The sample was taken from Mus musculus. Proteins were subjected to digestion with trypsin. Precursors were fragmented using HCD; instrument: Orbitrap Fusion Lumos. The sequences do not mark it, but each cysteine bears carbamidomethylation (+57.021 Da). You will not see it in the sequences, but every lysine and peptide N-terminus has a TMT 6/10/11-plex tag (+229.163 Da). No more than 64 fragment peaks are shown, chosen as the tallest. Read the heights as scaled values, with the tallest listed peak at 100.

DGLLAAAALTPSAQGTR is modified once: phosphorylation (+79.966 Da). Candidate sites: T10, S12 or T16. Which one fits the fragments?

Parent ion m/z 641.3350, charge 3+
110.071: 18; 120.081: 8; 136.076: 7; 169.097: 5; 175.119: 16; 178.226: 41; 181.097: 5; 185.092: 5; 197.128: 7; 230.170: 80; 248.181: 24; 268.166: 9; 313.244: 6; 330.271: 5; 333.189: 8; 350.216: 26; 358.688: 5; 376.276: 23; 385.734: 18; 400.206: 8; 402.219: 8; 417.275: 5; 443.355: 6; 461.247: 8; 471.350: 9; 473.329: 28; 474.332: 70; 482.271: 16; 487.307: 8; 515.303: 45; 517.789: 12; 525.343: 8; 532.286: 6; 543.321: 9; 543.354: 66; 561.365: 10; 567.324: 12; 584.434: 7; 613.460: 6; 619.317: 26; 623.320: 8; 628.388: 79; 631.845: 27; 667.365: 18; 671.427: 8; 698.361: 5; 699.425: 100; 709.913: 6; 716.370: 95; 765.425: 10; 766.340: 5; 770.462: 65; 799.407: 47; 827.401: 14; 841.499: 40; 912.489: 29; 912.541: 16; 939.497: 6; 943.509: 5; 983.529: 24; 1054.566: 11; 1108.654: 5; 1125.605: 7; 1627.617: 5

T10 bears the modification, and the peptide is DGLLAAAALT(+79.97)PSAQGTR. The site that agrees with y7²⁺ at 358.688, y6 at 619.317 and y7 at 716.370 is T10 and not S12. y3 at 333.189, y6 at 619.317 and y7 at 716.370: consistent with T10, not with T16.

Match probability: 99%
Annotation: 699.43 = b5, 716.37 = y7, 230.17 = whole tag, 628.39 = b4, 770.46 = b6, 799.41 = y8-H3PO4, 515.30 = b3, 841.50 = b7, 912.49 = y9-H3PO4, 619.32 = y6, 983.53 = y10-H3PO4, 175.12 = y1, 912.54 = b8, 1054.57 = y11-H3PO4, 402.22 = b2, 671.43 = a5, 333.19 = y3, 400.21 = y8-H3PO4²⁺, 487.31 = a3, 461.25 = y4, 1125.61 = y12-H3PO4, 532.29 = y5, 185.09 = int(PS), 358.69 = y7²⁺, 1108.65 = b10-H3PO4, 698.36 = y7-H2O